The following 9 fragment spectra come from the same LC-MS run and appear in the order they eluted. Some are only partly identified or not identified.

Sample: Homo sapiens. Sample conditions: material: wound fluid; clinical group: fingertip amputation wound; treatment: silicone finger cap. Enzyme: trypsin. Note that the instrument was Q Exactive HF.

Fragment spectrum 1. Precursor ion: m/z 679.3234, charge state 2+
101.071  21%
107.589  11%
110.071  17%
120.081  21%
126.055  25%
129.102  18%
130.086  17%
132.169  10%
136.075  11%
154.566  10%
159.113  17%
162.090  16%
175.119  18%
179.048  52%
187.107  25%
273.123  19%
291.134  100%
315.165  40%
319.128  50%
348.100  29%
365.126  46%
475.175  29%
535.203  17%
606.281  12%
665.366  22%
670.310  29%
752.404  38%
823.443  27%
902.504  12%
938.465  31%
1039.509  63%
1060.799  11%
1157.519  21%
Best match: (+26)-EYTDASFTNRK [fairly high]
Modified residues: an acetaldehyde adduct on the N-terminus; Monoisotopic mass: 1356.6310 Da; Share of listed intensity explained: 50%; Observed mass: 1356.632 Da
Marked peaks: 291.134 is a2 | 1039.509 is y9 | 319.128 is b2 | 752.404 is y6 | 938.465 is y8 | 670.310 is p-H2O^2 | 823.443 is y7 | 665.366 is y5 | 120.081 is imm(F) | 129.102 is y1-H2O | 535.203 is b4 | 130.086 is y1-NH3 | 136.075 is imm(Y)

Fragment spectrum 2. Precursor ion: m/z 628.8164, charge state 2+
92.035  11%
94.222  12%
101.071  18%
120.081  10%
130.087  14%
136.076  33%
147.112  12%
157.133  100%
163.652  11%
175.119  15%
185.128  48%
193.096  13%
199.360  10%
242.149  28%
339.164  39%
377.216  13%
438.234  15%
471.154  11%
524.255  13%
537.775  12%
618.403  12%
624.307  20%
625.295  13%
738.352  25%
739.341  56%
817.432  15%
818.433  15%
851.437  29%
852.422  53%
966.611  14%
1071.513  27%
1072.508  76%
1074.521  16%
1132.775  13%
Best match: AIGYLNTGYQ(deam)R [fairly high]; or AIGYLN(deam)TGYQR [very low]
Modified residues: deamidation on Q10; Monoisotopic mass: 1255.6197 Da; Share of listed intensity explained: 53%; Observed mass: 1255.618 Da
Marked peaks for the leading candidate: 157.133 is a2 | 1072.508 is y9 | 739.341 is y6 | 852.422 is y7 | 185.128 is b2 | 136.076 is imm(Y) | 242.149 is b3 | 175.119 is y1 | 625.295 is y5 | 524.255 is y4

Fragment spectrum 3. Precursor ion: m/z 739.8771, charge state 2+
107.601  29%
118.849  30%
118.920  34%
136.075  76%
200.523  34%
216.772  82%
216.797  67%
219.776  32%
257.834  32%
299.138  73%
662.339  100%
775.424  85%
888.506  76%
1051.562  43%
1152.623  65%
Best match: YYTYLIMNK(cam)GR [medium]; or YYTYLIM(cam)NKGR [very low]
Observed mass: 1477.740 Da
Marked peaks for the leading candidate: 662.339 is y5 | 775.424 is y6 | 888.506 is y7 | 136.075 is imm(Y) | 299.138 is a2 | 1152.623 is y9 | 1051.562 is y8

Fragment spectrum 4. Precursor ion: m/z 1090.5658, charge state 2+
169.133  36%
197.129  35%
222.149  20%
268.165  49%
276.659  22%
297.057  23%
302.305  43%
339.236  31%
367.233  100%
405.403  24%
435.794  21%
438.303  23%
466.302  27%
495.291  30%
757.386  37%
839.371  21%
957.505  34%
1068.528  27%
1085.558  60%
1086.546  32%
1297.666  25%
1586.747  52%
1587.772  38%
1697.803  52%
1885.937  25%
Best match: VPVAVQGEDTVQSLTQGD(-h2o)GVAK [very low]; or VPVAVQGEDTVQSLT(-h2o)QGDGVAK [very low]
Observed mass: 2179.117 Da
Marked peaks for the leading candidate: 367.233 is b4 | 1085.558 is y11 | 1697.803 is y17-NH3 | 1586.747 is y16 | 268.165 is internal-PVA | 757.386 is y8 | 169.133 is a2 | 197.129 is b2 | 957.505 is y10 | 495.291 is internal-PVAVQ | 1068.528 is y11-NH3 | 466.302 is b5

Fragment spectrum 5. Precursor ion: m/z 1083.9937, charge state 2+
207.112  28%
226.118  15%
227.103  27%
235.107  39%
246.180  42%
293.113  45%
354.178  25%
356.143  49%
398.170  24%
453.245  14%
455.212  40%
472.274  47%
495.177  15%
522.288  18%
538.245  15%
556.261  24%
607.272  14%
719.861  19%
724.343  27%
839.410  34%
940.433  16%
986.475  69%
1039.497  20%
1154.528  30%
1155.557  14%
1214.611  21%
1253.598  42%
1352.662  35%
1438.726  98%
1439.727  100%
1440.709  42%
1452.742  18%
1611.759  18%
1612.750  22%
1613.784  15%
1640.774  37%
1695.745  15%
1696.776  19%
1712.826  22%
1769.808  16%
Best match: AYYEN(deam)SPQQVFSTEFEVK [fairly high]
Modified residues: deamidation on N5; Monoisotopic mass: 2165.9793 Da; Share of listed intensity explained: 46%; Observed mass: 2165.973 Da
Marked peaks: 1439.727 is y12 isotope | 1438.726 is y12 | 986.475 is y8 | 246.180 is y2 | 235.107 is b2 | 1640.774 is y14 | 839.410 is y7 | 207.112 is a2 | 354.178 is internal-PQQ | 398.170 is b3 | 719.861 is y12^2 | 522.288 is y4 | 1769.808 is y15 | 453.245 is internal-PQQV

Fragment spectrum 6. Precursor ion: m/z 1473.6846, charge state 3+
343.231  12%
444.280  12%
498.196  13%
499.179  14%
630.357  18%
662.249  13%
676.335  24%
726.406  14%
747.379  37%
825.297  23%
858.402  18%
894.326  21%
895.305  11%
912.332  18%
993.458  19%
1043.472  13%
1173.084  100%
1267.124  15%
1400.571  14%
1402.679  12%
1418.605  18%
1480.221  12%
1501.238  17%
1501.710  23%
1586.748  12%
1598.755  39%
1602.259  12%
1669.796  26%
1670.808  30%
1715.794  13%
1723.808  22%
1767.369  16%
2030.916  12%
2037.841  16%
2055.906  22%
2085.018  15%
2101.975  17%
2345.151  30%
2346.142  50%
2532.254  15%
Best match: N(deam)NEGTYYSPNYNPQSRSVPPSASHVAPTETFTYEWTVPK as its M+2 isotope [very low]; or NNEGTYYSPN(deam)YNPQSRSVPPSASHVAPTETFTYEWTVPK as its M+2 isotope [very low]; or NN(deam)EGTYYSPNYNPQSRSVPPSASHVAPTETFTYEWTVPK as its M+2 isotope [very low]; or NNEGTYYSPNYN(deam)PQSRSVPPSASHVAPTETFTYEWTVPK as its M+2 isotope [very low]
Observed mass: 4418.032 Da (M+2 peak)
Marked peaks for the leading candidate: 1173.084 is y21^2 | 2346.142 is y21 isotope | 1598.755 is y13 | 2345.151 is y21 | 1670.808 is y14 isotope | 1669.796 is y14 | 1501.710 is y12 | 825.297 is b7-H2O | 630.357 is y5 | 912.332 is b8-H2O | 499.179 is b5-H2O | 343.231 is y3 | 444.280 is y4

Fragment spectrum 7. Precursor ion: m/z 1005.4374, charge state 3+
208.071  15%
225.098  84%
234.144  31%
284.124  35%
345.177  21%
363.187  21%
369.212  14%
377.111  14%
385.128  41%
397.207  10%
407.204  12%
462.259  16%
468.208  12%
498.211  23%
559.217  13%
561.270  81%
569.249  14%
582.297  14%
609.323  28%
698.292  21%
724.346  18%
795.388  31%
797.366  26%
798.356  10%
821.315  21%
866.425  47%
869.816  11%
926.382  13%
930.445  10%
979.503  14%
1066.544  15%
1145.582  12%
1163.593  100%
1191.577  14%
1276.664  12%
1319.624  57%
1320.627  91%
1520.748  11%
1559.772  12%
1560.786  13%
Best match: SHC(cam)IAEVENDEM(ox)PADLPSLAADFVESK, carrying an aluminium ion in place of three protons (+23.958 Da) at an undetermined site [fairly high]
Observed mass: 3013.290 Da
Marked peaks: 1163.593 is y11 | 225.098 is b2 | 866.425 is y8 | 385.128 is b3 | 284.124 is internal-PAD | 234.144 is y2 | 795.388 is y7 | 609.323 is y5 | 797.366 is b7 | 498.211 is b4 | 698.292 is b6 | 345.177 is y3-H2O | 363.187 is y3 | 724.346 is y6 | 462.259 is y4 | 1066.544 is y10 | 569.249 is b5 | 979.503 is y9 | 369.212 is internal-PSLA | 582.297 is y11^2 | 1276.664 is y12 | 1145.582 is y11-H2O | 869.816 is b15^2 | 397.207 is internal-PADL

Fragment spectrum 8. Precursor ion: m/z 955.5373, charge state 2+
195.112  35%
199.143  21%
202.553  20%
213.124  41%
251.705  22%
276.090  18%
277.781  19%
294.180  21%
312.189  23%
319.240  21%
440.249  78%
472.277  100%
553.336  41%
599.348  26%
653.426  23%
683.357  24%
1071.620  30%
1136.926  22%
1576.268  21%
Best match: (+26)-VSVQLEASPAFLAVPVEK [low]
Observed mass: 1909.060 Da
Marked peaks: 472.277 is y4 | 440.249 is b4 | 213.124 is b2 | 553.336 is b5 | 195.112 is b2-H2O | 312.189 is b3 | 294.180 is b3-H2O

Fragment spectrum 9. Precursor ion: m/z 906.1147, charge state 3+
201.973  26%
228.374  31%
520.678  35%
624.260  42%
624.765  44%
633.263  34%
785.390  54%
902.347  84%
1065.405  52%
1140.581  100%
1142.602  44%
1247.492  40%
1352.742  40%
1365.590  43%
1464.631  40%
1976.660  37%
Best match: (ac)-RMPC(cam)AEDYLSVVLNQLC(cam)VLHEK [very low]
Observed mass: 2715.322 Da
Marked peaks: 1140.581 is y9 | 902.347 is b7 | 785.390 is y6 | 1065.405 is b8 | 624.765 is b10-NH3^2 | 624.260 is b10-H2O^2 | 1247.492 is b10-H2O | 1352.742 is y11 | 633.263 is b10^2